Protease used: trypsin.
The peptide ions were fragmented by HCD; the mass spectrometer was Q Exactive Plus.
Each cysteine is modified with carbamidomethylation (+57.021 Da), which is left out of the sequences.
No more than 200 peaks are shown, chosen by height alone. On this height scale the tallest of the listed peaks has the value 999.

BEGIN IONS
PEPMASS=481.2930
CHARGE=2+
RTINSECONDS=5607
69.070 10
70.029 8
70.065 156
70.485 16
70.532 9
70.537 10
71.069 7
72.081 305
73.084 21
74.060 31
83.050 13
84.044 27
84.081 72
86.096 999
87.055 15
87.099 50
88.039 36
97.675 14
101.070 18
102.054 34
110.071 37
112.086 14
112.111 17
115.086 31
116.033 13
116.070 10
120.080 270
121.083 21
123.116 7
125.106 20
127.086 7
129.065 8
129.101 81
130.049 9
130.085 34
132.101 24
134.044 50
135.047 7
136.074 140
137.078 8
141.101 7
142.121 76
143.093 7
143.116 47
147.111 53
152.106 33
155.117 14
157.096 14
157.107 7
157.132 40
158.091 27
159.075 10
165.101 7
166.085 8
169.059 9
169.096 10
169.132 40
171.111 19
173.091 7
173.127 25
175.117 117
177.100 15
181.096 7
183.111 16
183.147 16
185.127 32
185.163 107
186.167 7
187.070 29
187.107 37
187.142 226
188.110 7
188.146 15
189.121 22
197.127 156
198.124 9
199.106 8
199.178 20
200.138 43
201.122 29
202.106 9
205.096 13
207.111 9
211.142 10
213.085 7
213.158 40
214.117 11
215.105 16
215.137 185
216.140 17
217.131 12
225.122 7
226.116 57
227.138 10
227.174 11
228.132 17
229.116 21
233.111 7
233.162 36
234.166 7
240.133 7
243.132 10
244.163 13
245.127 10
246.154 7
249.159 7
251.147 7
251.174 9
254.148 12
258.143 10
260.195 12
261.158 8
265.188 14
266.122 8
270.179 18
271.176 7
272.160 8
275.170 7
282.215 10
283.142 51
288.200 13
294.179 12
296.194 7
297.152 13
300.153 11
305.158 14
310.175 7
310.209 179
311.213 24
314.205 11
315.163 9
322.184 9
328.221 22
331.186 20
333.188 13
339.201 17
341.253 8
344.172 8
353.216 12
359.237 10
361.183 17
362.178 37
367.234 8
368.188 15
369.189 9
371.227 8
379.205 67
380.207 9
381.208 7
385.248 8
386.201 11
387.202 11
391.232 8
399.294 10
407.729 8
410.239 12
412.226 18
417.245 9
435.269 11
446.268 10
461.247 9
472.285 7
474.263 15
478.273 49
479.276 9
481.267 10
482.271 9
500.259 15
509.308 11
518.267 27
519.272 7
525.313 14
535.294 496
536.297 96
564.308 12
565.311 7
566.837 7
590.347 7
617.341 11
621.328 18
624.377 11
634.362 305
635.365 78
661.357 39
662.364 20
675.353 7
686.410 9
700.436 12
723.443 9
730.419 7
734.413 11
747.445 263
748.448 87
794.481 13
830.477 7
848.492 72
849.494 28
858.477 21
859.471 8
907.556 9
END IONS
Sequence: LTLVGVGFR [very high]
PTMs: none
Molecular formula: C45H76N12O11
Error: -4.4 ppm
Share of listed intensity explained: 64%
Bonds covered: 8 of 8
Observed mass: 960.571 Da
Order not shown by the fragments: none
Fragment ions: 86.096 -> imm L/I, 535.294 -> y5, 72.081 -> imm V, 634.362 -> y6, 120.080 -> imm F, 747.445 -> y7, 187.142 -> a2, 215.137 -> b2, 310.209 -> b3-H2O, 197.127 -> b2-H2O, 175.117 -> y1, 185.163 -> LV-CO internal, 536.297 -> y5+i, 748.448 -> y7+i, 129.101 -> VG-CO internal, 635.365 -> y6+i, 848.492 -> y8, 379.205 -> y3, 87.099 -> imm L/I+i, 478.273 -> y4, 213.158 -> LV internal, 362.178 -> y3-NH3, 74.060 -> imm T, 849.494 -> y8+i, 158.091 -> y1-NH3, 518.267 -> y5-NH3, 311.213 -> b3-H2O+i, 328.221 -> b3, 73.084 -> imm V+i, 121.083 -> imm F+i, 270.179 -> LVG internal, 361.183 -> GVGF internal, 216.140 -> b2+i, 188.146 -> a2+i, 177.100 -> GF-CO internal, 112.086 -> imm R-NH3, 157.096 -> VG internal, 305.158 -> y2-NH3, 205.096 -> GF internal, 617.341 -> y6-NH3, 214.117 -> GVG internal, 314.205 -> TLV internal, 322.184 -> y2, 479.276 -> y4+i, 380.207 -> y3+i, 461.247 -> y4-NH3, 371.227 -> TLVG internal, 830.477 -> y8-H2O, 186.167 -> LV-CO internal+i, 730.419 -> y7-NH3, 296.194 -> TLV-H2O internal, 472.285 -> parent-H2O^2, 157.107 -> y1-H2O, 519.272 -> y5-NH3+i